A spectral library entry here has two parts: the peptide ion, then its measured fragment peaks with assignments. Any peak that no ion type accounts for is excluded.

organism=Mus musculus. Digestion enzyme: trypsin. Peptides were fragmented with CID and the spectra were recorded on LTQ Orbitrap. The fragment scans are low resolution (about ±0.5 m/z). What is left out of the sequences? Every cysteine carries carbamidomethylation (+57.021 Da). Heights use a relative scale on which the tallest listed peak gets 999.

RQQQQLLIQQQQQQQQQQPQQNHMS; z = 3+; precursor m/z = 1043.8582
782.6	143	b6
805.5	46	y13^2
825.3	89	b13^2
841.4	853	y7
842.6	286	y7 iso1
869.6	72	y14^2
889.3	107	b14^2
895.6	157	b7
896.7	69	b7 iso1
933.6	55	y15^2
952.5	161	y8-NH3
953.3	178	b15^2
969.5	72	y8
997.5	81	y16^2
1008.8	579	b8
1009.7	227	b8 iso1
1017.4	148	b16^2
1061.8	68	y17^2
1097.6	51	y9
1118.3	110	y18^2
1136.8	557	b9
1137.7	182	b9 iso1
1145.4	999	b18^2
1174.9	89	y19^2
1225.5	78	y10
1231.4	90	y20^2
1257.8	75	b20^2
1264.7	95	b10
1265.8	50	b10 iso1
1353.6	62	y11
1392.8	54	b11
1521.0	69	b12
1521.8	61	b12 iso1
Certainty: 0.90

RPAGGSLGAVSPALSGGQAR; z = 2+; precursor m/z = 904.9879
839.6	30	y9-NH3
840.5	13	y9-NH3 iso1
849.7	22	b10-NH3
856.6	25	y9
857.6	15	y9 iso1
866.8	44	b10
867.7	15	b10 iso1
896.4	999	precursor-H2O^2
936.7	24	b11-NH3
943.6	40	y10
953.6	67	b11
954.6	40	b11 iso1
1121.7	21	b13
1234.7	43	b14
1235.8	22	b14 iso1
1556.0	22	y18
1556.8	17	y18 iso1
1652.9	53	y19
Certainty: 0.99